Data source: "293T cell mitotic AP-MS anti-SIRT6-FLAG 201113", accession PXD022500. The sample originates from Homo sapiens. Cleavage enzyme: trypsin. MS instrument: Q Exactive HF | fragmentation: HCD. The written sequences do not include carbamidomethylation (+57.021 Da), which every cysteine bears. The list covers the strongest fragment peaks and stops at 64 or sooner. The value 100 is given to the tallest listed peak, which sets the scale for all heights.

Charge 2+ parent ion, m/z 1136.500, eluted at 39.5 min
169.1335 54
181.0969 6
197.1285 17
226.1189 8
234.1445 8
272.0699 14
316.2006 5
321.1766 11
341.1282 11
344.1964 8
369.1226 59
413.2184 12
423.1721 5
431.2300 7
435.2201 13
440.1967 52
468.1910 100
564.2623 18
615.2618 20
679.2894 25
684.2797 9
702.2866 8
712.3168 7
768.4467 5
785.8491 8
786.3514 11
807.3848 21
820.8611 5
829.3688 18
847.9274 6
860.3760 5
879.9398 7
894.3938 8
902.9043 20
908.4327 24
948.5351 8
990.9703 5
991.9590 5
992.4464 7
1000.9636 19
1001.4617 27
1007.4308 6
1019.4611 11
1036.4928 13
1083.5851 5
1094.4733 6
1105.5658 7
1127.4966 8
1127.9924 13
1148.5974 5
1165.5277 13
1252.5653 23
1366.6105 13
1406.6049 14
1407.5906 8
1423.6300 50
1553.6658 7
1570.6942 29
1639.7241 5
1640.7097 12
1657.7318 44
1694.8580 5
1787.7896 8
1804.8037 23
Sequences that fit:
  CQ[-17.0265]PVFSFGNSEQTKDENSSK, probable
Molecular formula: C95H142N26O37S | Monoisotopic mass: 2270.9750 Da | Share of listed intensity explained: 88% | Cleavages seen: 17 of 19 | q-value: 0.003 | From protein: Nuclear pore complex protein Nup153 (NUP153, P49790) | Residues: 1129-1148 | Measured neutral mass: 2270.985 Da
Assignments:
169.1335 54 PV-CO internal
181.0969 6 ?
197.1285 17 PV internal
226.1189 8 ?
234.1445 8 y2+
272.0699 14 b2+
316.2006 5 ?
321.1766 11 y3+
341.1282 11 a3+
344.1964 8 PVF internal
369.1226 59 b3+
413.2184 12 ?
423.1721 5 ?
431.2300 7 PVFS internal
435.2201 13 y4+
440.1967 52 a4+
468.1910 100 b4+
564.2623 18 y5+
615.2618 20 b5+
679.2894 25 y6+
684.2797 9 b6-H2O+
702.2866 8 b6+
712.3168 7 y13++
768.4467 5 ?
785.8491 8 y14++
786.3514 11 y14++ isotope
807.3848 21 y7+
820.8611 5 y15-NH3++
829.3688 18 y15++
847.9274 6 ?
860.3760 5 ?
879.9398 7 ?
894.3938 8 y16-NH3++
902.9043 20 y16++
908.4327 24 y8+
948.5351 8 ?
990.9703 5 ?
991.9590 5 y18-H2O++
992.4464 7 y18-NH3++
1000.9636 19 y18++
1001.4617 27 y18++ isotope
1007.4308 6 ?
1019.4611 11 y9-NH3+
1036.4928 13 y9+
1083.5851 5 ?
1094.4733 6 ?
1105.5658 7 ?
1127.4966 8 p-H2O++
1127.9924 13 p-H2O++ isotope
1148.5974 5 ?
1165.5277 13 y10+
1252.5653 23 y11+
1366.6105 13 y12+
1406.6049 14 y13-NH3+
1407.5906 8 ?
1423.6300 50 y13+
1553.6658 7 y14-NH3+
1570.6942 29 y14+
1639.7241 5 y15-H2O+
1640.7097 12 y15-NH3+
1657.7318 44 y15+
1694.8580 5 ?
1787.7896 8 ?
1804.8037 23 y16+